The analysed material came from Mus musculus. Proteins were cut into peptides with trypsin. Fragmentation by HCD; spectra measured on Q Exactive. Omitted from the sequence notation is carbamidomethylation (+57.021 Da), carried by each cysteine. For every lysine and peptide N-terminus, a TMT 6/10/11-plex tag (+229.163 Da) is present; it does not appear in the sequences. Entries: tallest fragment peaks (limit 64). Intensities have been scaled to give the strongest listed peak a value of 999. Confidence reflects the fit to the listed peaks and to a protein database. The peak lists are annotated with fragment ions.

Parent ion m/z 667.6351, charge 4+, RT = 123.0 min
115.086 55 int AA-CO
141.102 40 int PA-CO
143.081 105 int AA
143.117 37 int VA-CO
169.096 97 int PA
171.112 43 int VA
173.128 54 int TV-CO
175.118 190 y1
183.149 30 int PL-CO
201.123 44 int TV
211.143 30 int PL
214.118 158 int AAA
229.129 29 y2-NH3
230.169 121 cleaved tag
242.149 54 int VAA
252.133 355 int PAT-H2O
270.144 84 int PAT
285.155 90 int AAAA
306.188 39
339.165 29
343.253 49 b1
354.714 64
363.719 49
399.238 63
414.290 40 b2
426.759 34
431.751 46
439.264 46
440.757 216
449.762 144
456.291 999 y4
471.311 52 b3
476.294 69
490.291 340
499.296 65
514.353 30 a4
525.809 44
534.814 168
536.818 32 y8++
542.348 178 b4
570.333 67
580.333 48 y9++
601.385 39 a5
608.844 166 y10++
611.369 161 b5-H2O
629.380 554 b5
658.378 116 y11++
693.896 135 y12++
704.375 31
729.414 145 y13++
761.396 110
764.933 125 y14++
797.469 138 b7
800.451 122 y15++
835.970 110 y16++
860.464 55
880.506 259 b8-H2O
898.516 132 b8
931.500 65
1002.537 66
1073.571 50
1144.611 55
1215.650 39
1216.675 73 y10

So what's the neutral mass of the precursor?
2666.511 Da; that is (m/z − 1.00728) times 4.

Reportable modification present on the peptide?
No, there is none to report.

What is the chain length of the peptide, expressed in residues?
25 residues.

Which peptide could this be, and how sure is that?
LAGASPATVAAAAAVGSGSKDPLAR
Est. probability: 0.99

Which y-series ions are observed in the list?
y1, y4, y8, y9, y10, y11, y12, y13, y14, y15 and y16.

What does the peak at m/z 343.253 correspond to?
m/z 343.253 corresponds to b1, i.e. the first residue (L), charge 1+.

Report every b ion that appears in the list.
b1, b2, b3, b4, b5, b7 and b8.